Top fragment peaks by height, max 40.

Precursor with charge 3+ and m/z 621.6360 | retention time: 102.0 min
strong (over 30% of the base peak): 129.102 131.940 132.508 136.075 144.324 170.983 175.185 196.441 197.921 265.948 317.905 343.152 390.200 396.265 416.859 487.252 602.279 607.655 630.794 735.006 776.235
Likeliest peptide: NSPQTAAMLFTVDPDAGK
ID confidence: 0.60
Other candidates: none close
Peak annotations: 487.252 y5, 602.279 y6, 129.102 y1-H2O, 390.200 y4

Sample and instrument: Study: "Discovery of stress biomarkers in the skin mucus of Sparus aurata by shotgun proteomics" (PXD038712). Species of origin: Sparus aurata. Sample conditions: material: skin mucus; treatment: hypoxia. Digestion of the proteins employed trypsin. Spectrometer: Q Exactive.